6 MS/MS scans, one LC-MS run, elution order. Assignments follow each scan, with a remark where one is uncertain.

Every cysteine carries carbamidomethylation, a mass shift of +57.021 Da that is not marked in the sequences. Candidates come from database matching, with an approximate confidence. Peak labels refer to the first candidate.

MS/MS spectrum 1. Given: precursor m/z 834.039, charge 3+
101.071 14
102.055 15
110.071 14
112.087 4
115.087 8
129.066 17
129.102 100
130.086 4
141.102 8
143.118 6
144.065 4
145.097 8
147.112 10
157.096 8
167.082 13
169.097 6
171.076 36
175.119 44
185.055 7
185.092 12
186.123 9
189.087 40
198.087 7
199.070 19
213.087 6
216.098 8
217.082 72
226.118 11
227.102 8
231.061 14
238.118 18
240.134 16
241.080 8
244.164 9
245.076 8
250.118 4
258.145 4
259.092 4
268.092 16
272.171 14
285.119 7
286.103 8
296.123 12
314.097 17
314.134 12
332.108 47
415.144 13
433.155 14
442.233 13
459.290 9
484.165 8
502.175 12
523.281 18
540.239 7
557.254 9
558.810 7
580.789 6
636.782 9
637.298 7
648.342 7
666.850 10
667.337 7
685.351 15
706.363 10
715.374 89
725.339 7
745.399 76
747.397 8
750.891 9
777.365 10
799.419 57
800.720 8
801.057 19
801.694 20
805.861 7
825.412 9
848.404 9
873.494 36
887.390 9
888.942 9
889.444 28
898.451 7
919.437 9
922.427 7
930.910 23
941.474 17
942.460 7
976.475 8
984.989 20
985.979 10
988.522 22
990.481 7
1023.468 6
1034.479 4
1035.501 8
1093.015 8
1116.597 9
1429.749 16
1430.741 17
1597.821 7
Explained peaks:
| m/z | ion |
|---|---|
| 175.119 | y1 |
| 648.342 | y5 |
| 745.399 | y6 |
| 873.494 | y7 |
| 988.522 | y8 |
| 558.810 | y9^2 |
| 666.850 | y11^2 |
| 1429.749 | y12 |
| 715.374 | y12^2 |
| 750.891 | y13^2 |
| 1597.821 | y14 |
| 799.419 | y14^2 |
| 217.082 | b2 |
| 332.108 | b3 |
| 433.155 | b4 |
| 706.363 | y12-H2O^2 |
| 941.474 | y17-H3PO4^2 |
| 984.989 | y18-H3PO4^2 |
| 1035.501 | y19-H3PO4^2 |
| 1093.015 | y20-H3PO4^2 |
| 199.070 | b2-H2O |
| 314.097 | b3-H2O |
| 415.144 | b4-H2O |
| 502.175 | b5-H2O |
| 189.087 | a2 |
| 801.057 | precursor-H3PO4^3 |
| 141.102 | internal-PA-CO |
| 157.096 | internal-PS-CO |
| 167.082 | internal-PS-H2O |
| 169.097 | internal-PA |
| 185.092 | internal-PS |
| 198.087 | internal-SQ-H2O |
| 216.098 | internal-SQ |
| 231.061 | internal-DD |
| 240.134 | internal-EK-H2O |
| 258.145 | internal-EK |
| 296.123 | internal-PSE-H2O |
| 314.134 | internal-PSE |
| 557.254 | internal-PSEKD |
| 685.351 | internal-PSEKDK |
| 101.071 | imm(Q) |
| 102.055 | imm(E) |
| 112.087 | imm(R-NH3) |
| 1430.741 | y12 M+1 |
Hits: {"TDDTSSQS[Phospho]PAPSEKDKPSSWLR isolated at M+1": "90%", "TDDTSS[Phospho]QSPAPSEKDKPSSWLR isolated at M+1": "10%"}
The doubt is over which residue is modified.
Mods: phosphorylation on S8; Share of listed intensity explained: 58%

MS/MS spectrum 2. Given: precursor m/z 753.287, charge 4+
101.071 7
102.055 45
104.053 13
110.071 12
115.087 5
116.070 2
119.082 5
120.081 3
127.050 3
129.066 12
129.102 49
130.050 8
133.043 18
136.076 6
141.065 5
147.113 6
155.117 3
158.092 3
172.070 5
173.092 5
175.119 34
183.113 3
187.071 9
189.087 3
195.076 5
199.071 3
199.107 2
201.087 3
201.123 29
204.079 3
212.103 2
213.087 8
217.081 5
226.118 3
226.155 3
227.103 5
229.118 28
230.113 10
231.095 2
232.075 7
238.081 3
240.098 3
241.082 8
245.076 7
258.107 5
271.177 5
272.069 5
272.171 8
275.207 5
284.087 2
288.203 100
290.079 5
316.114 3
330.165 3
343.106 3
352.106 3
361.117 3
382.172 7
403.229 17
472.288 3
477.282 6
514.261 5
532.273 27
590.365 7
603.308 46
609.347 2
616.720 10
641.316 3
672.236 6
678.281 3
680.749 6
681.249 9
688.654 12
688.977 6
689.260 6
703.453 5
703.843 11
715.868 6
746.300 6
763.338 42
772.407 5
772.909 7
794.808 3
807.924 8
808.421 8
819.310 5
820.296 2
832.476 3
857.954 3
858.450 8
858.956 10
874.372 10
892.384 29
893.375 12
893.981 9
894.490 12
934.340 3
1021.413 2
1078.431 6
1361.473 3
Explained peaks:
| m/z | ion |
|---|---|
| 175.119 | y1 |
| 288.203 | y2 |
| 403.229 | y3 |
| 532.273 | y4 |
| 603.308 | y5 |
| 763.338 | y6 |
| 382.172 | y6^2 |
| 892.384 | y7 |
| 1021.413 | y8 |
| 893.981 | y22^3 |
| 229.118 | b2 |
| 330.165 | b3 |
| 1361.473 | b23^2 |
| 158.092 | y1-NH3 |
| 271.177 | y2-NH3 |
| 514.261 | y4-H2O |
| 874.372 | y7-H2O |
| 794.808 | b14-H3PO4^2 |
| 201.123 | a2 |
| 172.070 | internal-NG |
| 173.092 | internal-AE-CO |
| 187.071 | internal-GE |
| 201.087 | internal-AE |
| 204.079 | internal-AC-CO |
| 212.103 | internal-TQ-H2O |
| 213.087 | internal-ET-H2O |
| 217.081 | internal-DE-CO |
| 230.113 | internal-TQ |
| 231.095 | internal-ET |
| 232.075 | internal-AC |
| 245.076 | internal-DE |
| 272.069 | internal-CE-H2O |
| 290.079 | internal-CE |
| 316.114 | internal-GEE |
| 343.106 | internal-ACE-H2O |
| 361.117 | internal-ACE |
| 101.071 | imm(Q) |
| 102.055 | imm(E) |
| 104.053 | imm(M) |
| 133.043 | imm(C(cam)) |
Hits: {"VETQS[Phospho]DEEN[Deamidated]GRACEMNGEECAEDLR isolated at M+1": "55%", "VETQS[Phospho]DEENGRACEMN[Deamidated]GEECAEDLR isolated at M+1": "30%"}

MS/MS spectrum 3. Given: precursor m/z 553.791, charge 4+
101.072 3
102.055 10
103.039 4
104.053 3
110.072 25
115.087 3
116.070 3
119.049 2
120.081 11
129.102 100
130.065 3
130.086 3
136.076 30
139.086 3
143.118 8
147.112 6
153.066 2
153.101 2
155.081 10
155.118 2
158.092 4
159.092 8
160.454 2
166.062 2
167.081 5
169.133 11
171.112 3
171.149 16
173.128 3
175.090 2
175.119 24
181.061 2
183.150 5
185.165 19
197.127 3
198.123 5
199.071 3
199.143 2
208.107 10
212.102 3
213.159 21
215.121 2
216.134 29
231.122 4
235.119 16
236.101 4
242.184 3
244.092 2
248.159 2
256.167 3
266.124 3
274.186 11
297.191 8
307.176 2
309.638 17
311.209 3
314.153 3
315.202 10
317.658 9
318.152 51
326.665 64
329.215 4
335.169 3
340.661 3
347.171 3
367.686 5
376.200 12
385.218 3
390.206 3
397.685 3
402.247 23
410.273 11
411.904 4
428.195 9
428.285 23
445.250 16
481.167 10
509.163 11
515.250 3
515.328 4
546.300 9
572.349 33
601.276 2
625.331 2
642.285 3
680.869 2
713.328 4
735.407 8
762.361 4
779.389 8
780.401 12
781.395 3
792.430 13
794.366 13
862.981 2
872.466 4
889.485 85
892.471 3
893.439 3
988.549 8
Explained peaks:
| m/z | ion |
|---|---|
| 175.119 | y1 |
| 274.186 | y2 |
| 402.247 | y3 |
| 515.328 | y4 |
| 572.349 | y5 |
| 735.407 | y6 |
| 792.430 | y7 |
| 889.485 | y8 |
| 445.250 | y8^2 |
| 988.549 | y9 |
| 158.092 | y1-NH3 |
| 385.218 | y3-NH3 |
| 872.466 | y8-NH3 |
| 314.153 | b3-NH3 |
| 428.195 | b4-NH3 |
| 601.276 | b6-H3PO4 |
| 297.191 | internal-SKV-H2O |
| 311.209 | internal-LSK-H2O |
| 315.202 | internal-SKV |
| 329.215 | internal-LSK |
| 428.285 | internal-VLSK |
| 101.072 | imm(Q) |
| 104.053 | imm(M) |
| 136.076 | imm(Y) |
Hits: {"KMANSS[Phospho]PVLSKVPGYGLQVR isolated at M+1": "70%", "KMANS[Phospho]SPVLSKVPGYGLQVR isolated at M+1": "15%", "KMANSSPVLS[Phospho]KVPGYGLQVR isolated at M+1": "10%"}
The doubt is over which residue is modified.

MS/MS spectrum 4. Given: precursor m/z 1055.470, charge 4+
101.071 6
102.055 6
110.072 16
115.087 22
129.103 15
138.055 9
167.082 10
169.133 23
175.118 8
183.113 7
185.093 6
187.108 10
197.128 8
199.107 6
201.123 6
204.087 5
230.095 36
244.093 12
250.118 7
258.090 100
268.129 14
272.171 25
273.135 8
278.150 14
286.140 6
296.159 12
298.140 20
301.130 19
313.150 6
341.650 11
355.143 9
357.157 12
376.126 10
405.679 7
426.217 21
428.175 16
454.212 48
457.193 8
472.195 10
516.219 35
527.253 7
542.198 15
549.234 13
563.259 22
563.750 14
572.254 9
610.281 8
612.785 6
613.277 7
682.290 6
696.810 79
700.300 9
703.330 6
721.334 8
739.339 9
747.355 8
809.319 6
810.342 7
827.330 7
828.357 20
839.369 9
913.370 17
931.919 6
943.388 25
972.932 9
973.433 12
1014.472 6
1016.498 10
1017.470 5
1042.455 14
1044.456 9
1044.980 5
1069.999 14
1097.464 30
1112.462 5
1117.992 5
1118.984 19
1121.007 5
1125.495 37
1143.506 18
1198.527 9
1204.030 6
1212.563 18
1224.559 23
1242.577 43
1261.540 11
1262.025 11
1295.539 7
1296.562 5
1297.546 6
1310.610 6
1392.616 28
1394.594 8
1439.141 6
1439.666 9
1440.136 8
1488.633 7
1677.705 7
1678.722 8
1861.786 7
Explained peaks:
| m/z | ion |
|---|---|
| 175.118 | y1 |
| 272.171 | y2 |
| 913.370 | y7 |
| 457.193 | y7^2 |
| 1097.464 | y9 |
| 549.234 | y9^2 |
| 1198.527 | y10 |
| 1295.539 | y11 |
| 1392.616 | y12 |
| 696.810 | y12^2 |
| 839.369 | y15^2 |
| 1118.984 | y20^2 |
| 1261.540 | y23^2 |
| 301.130 | b2 |
| 516.219 | b4 |
| 613.277 | b5 |
| 700.300 | b6 |
| 828.357 | b7 |
| 943.388 | b8 |
| 472.195 | b8^2 |
| 1042.455 | b9 |
| 1143.506 | b10 |
| 572.254 | b10^2 |
| 1242.577 | b11 |
| 972.932 | y18-H3PO4^2 |
| 1069.999 | y20-H3PO4^2 |
| 1204.030 | y22-H2O^2 |
| 1212.563 | y23-H3PO4^2 |
| 1310.610 | y25-H3PO4^2 |
| 1439.141 | y27-H3PO4^2 |
| 298.140 | b5-H2O^2 |
| 682.290 | b6-H2O |
| 341.650 | b6-H2O^2 |
| 810.342 | b7-H2O |
| 405.679 | b7-H2O^2 |
| 1125.495 | b10-H2O |
| 563.259 | b10-H2O^2 |
| 563.750 | b10-NH3^2 |
| 1224.559 | b11-H2O |
| 612.785 | b11-H2O^2 |
| 1678.722 | b15-NH3 |
| 931.919 | b17-NH3^2 |
| 1262.025 | b23-NH3^2 |
| 273.135 | a2 |
| 167.082 | internal-PS-H2O |
| 169.133 | internal-VP-CO |
| 183.113 | internal-VT-H2O |
| 185.093 | internal-PS |
| 197.128 | internal-VP |
| 199.107 | internal-TP |
| 201.123 | internal-VT |
| 230.095 | internal-PC-CO |
| 244.093 | internal-QD |
| 258.090 | internal-PC |
| 268.129 | internal-PST-H2O |
| 278.150 | internal-TPP-H2O |
| 286.140 | internal-PST |
| 296.159 | internal-TPP |
| 313.150 | internal-TNP |
| 355.143 | internal-PCP |
| 357.157 | internal-VPC |
| 376.126 | internal-PPT[Phospho] |
| 428.175 | internal-PSQD |
| 454.212 | internal-VPCP |
| 101.071 | imm(Q) |
| 110.072 | imm(H) |
| 973.433 | y18-H3PO4^2 M+1 |
Hits: {"HYTNPSQDVTVPCPVPSTPPT[Phospho]PSPSTPPTPSPSCCHPR isolated at M+2": "50%", "HYTNPSQDVTVPCPVPSTPPTPS[Phospho]PSTPPTPSPSCCHPR isolated at M+2": "45%"}
The doubt is over which residue is modified.

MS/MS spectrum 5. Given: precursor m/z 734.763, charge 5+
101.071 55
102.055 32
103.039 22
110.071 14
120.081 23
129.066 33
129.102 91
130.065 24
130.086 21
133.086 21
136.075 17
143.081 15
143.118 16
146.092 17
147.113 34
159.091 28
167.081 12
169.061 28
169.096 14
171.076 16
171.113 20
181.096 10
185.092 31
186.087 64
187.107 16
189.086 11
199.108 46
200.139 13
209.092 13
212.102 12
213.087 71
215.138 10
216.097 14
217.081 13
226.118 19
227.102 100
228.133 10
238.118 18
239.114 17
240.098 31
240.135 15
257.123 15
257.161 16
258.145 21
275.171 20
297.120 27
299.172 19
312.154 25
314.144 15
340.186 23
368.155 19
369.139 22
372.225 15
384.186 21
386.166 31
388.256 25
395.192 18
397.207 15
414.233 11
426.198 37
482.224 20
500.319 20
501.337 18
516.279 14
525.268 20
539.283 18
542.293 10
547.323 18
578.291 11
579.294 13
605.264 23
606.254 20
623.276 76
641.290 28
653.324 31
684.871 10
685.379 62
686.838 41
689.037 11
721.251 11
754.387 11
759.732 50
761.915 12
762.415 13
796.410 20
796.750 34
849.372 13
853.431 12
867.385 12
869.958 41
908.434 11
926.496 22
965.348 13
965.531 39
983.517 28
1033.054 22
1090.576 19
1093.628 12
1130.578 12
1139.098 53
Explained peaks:
| m/z | ion |
|---|---|
| 147.113 | y1 |
| 275.171 | y2 |
| 388.256 | y3 |
| 501.337 | y4 |
| 965.531 | y8 |
| 1093.628 | y9 |
| 547.323 | y9^2 |
| 761.915 | y12^2 |
| 869.958 | y14^2 |
| 926.496 | y15^2 |
| 983.517 | y16^2 |
| 1033.054 | y17^2 |
| 689.037 | y17^3 |
| 1090.576 | y18^2 |
| 1139.098 | y19^2 |
| 759.732 | y19^3 |
| 216.097 | b2 |
| 965.348 | b9 |
| 129.102 | y1-H2O |
| 130.086 | y1-NH3 |
| 257.161 | y2-H2O |
| 258.145 | y2-NH3 |
| 1130.578 | y19-NH3^2 |
| 386.166 | b4-H3PO4 |
| 641.290 | b7-H3PO4 |
| 721.251 | b7-H2O |
| 867.385 | b9-H3PO4 |
| 101.071 | a1 |
| 299.172 | internal-LGQ |
| 312.154 | internal-PDV |
| 314.144 | internal-GQQ |
| 340.186 | internal-PEL |
| 368.155 | internal-THE |
| 372.225 | internal-KDK |
| 397.207 | internal-PELG |
| 414.233 | internal-VNIS |
| 426.198 | internal-PDVN |
| 482.224 | internal-PSAPE |
| 525.268 | internal-PELGQ |
| 539.283 | internal-PDVNI |
| 578.291 | internal-PTHEI |
| 653.324 | internal-PELGQQ |
| 102.055 | imm(E) |
| 110.071 | imm(H) |
| 159.091 | imm(W) |
| 579.294 | internal-PTHEI M+1 |
| 762.415 | y12^2 M+1 |
Hits: {"QSST[Phospho]PSAPELGQQPDVNISEWKDKPTHEILQK isolated at M+2": "55%", "QSS[Phospho]TPSAPELGQQPDVNISEWKDKPTHEILQK isolated at M+2": "30%", "QSSTPS[Phospho]APELGQQPDVNISEWKDKPTHEILQK isolated at M+2": "5%"}
The doubt is over which residue is modified.

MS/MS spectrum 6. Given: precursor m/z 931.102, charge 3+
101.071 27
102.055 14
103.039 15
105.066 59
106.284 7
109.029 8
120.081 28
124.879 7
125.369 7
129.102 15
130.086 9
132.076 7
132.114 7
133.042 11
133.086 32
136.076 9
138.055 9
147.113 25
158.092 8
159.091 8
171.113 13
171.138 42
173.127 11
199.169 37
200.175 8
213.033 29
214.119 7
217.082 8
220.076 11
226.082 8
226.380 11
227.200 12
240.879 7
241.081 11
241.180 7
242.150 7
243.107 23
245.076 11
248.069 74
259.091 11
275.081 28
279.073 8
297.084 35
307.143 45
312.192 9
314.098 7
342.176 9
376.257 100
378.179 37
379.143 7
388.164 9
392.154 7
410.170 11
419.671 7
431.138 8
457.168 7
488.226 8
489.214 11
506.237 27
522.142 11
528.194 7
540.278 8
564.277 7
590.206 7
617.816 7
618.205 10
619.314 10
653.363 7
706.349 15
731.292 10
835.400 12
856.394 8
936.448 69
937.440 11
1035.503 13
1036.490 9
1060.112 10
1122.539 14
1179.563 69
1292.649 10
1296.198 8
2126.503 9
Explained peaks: none
Hits: unassigned

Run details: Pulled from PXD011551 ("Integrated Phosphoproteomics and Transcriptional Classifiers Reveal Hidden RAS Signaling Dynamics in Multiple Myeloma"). Species sampled: Homo sapiens. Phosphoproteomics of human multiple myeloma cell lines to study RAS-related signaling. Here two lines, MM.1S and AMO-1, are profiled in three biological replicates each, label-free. Conditions of this sample: health: multiple myeloma; strain: AMO-1; extract: phosphopeptide enrichment (Fe3+-IMAC). Enzyme: trypsin. Spectra were acquired by HCD fragmentation; the instrument was Q Exactive Plus.